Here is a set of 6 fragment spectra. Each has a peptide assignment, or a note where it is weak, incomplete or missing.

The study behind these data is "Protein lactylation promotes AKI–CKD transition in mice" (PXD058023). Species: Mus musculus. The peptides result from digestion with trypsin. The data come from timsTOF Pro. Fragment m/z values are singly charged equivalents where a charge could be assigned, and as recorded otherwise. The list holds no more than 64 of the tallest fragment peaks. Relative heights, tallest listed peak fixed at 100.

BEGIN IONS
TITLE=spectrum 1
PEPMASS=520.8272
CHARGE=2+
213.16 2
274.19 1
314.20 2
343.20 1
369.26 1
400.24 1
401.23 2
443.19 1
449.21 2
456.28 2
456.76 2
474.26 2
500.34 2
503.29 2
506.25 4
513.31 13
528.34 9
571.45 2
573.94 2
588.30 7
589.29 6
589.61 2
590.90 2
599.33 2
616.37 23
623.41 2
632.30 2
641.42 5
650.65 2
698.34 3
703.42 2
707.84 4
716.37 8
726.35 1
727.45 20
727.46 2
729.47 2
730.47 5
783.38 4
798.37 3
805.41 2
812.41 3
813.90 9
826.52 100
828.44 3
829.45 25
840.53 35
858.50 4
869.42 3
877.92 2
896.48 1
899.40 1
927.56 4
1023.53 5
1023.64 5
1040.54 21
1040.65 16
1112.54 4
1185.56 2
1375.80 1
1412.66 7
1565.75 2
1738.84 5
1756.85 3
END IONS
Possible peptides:
* TVLK[hydroxyisobutyryl]IPQR - 90%
PTMs: hydroxyisobutyrylation on K4 | Elemental formula: C47H85N13O13 | Calculated mass: 1039.6390 Da | Backbone bonds with an ion: 4 of 7 | Protein: Mitochondrial inner membrane protein OXA1L (Oxa1l, Q8BGA9) | Protein positions: 335-342 | Order not shown by the fragments: T1-V2, P6-R8
Peak annotations:
- 314.20: b3
- 500.34: a4
- 513.31: y4
- 528.34: b4
- 623.41: b5-H2O
- 641.42: b5
- 727.45: y5
- 840.53: y6
- 1040.65: precursor

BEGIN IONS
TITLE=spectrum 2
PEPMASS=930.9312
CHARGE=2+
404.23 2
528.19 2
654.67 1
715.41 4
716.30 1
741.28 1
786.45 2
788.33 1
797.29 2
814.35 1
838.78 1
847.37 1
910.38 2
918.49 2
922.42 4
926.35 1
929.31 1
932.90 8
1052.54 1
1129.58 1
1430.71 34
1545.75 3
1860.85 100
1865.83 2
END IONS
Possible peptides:
* EGEDPPDGFMAPK[hydroxyisobutyryl]AWK - 40%
Peak annotations:
- 404.23: y3
- 528.19: b5
- 715.41: y5
- 786.45: y6
- 797.29: b8
- 922.42: precursor-NH3++
- 926.35: b9-H2O
- 1430.71: y12
- 1545.75: y13
- 1860.85: precursor

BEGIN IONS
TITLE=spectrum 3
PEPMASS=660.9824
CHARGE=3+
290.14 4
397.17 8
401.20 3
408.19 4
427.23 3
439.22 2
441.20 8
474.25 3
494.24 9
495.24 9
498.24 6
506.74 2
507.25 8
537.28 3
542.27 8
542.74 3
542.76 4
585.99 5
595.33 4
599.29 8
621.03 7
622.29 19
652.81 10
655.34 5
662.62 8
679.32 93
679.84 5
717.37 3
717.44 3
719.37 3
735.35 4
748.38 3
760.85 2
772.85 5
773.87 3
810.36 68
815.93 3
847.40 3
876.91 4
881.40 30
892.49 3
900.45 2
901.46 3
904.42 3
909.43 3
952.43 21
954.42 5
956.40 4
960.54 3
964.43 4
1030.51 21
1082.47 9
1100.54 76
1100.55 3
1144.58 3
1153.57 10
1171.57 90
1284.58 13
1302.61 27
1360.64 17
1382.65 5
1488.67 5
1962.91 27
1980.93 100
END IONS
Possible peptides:
* YHGQLTK[Lactyl]EAAMGQGFDR - 90%
PTMs: lactylation on K7 | Elemental formula: C85H129N25O28S | Calculated mass: 1979.9160 Da | Backbone bonds with an ion: 10 of 16 | Protein: Carnitine O-palmitoyltransferase 2, mitochondrial (Cpt2, P52825) | Protein positions: 538-554 | Order not shown by the fragments: H2-L5, T6-K7, G14-F15, D16-R17
Peak annotations:
- 290.14: y2
- 397.17: y7-NH3++
- 401.20: internal-K[Lactyl]EA
- 441.20: y8++
- 494.24: y4
- 506.74: b8-NH3++
- 599.29: b5
- 622.29: y5
- 679.32: y6
- 735.35: b13-H2O++
- 810.36: y7
- 881.40: y8
- 900.45: b7
- 909.43: y16++
- 952.43: y9
- 1100.54: b9
- 1153.57: b10-H2O
- 1171.57: b10
- 1302.61: b11
- 1382.65: y12
- 1980.93: precursor

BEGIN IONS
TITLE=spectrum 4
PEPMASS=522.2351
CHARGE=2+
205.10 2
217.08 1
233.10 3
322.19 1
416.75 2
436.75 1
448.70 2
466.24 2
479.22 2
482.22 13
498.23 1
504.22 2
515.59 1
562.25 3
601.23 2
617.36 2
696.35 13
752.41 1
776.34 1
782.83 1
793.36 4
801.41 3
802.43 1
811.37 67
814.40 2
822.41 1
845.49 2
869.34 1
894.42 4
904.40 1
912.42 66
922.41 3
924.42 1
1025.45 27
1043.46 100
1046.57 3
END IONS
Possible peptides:
* MTDK[hydroxyisobutyryl]C[Carbamidomethyl]FR - 90%
PTMs: hydroxyisobutyrylation on K4 and carbamidomethylation on C5 | Elemental formula: C43H70N12O14S2 | Calculated mass: 1042.4576 Da | Backbone bonds with an ion: 6 of 6 | Protein: Mitochondrial import inner membrane translocase subunit Tim13 (Timm13, P62075) | Protein positions: 42-48 | Order not shown by the fragments: none
Peak annotations:
- 205.10: a2
- 217.08: internal-TD
- 233.10: b2
- 322.19: y2
- 482.22: y3
- 562.25: b4
- 696.35: y4
- 793.36: y5-H2O
- 811.37: y5
- 869.34: b6
- 894.42: y6-H2O
- 912.42: y6
- 1043.46: precursor

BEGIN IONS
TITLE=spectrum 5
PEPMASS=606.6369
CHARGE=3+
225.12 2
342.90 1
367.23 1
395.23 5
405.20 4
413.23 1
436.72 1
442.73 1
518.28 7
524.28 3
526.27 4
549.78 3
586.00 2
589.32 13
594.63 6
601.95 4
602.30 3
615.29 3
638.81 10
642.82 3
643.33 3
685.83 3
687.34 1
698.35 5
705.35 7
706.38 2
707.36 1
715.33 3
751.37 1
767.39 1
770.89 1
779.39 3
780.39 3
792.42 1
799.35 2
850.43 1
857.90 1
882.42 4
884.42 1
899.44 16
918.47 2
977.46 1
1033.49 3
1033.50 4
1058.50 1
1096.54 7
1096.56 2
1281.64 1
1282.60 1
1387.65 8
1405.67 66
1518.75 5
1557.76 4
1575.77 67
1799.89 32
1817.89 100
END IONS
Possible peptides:
* ELGLEKDDK[hydroxyisobutyryl]DAIEEK - 90%
PTMs: hydroxyisobutyrylation on K9 | Elemental formula: C77H128N18O32 | Calculated mass: 1816.8942 Da | Backbone bonds with an ion: 9 of 14 | Protein: Lon protease homolog, mitochondrial (Lonp1, Q8CGK3) | Protein positions: 395-409 | Order not shown by the fragments: E1-L2, K6-D7, K9-D10, E13-K15
Peak annotations:
- 225.12: b2-H2O
- 395.23: b4-H2O
- 405.20: y3
- 413.23: b4
- 518.28: y4
- 524.28: b5-H2O
- 589.32: y5
- 615.29: b10++
- 638.81: y10++
- 698.35: b12-H2O++
- 707.36: b12++
- 751.37: y12-NH3++
- 767.39: b7-H2O
- 779.39: y13-H2O++
- 882.42: b8-H2O
- 918.47: y7
- 1033.50: y8
- 1096.54: b9-H2O
- 1282.60: b11-H2O
- 1387.65: y11-H2O
- 1405.67: y11
- 1518.75: y12
- 1557.76: y13-H2O
- 1575.77: y13
- 1817.89: precursor

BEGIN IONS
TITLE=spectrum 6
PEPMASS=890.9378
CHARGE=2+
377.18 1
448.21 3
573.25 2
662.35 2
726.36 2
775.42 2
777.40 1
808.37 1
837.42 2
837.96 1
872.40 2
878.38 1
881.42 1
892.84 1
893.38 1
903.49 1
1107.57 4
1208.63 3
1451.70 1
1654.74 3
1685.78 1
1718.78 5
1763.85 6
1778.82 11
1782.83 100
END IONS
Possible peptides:
* ETVNETGFQLK[hydroxyisobutyryl]ADSR - 40%
Peak annotations:
- 377.18: y3
- 448.21: y4
- 573.25: b5
- 662.35: y5
- 726.36: y12++
- 775.42: y6
- 878.38: b8
- 903.49: y7
- 1107.57: y9
- 1208.63: y10
- 1451.70: y12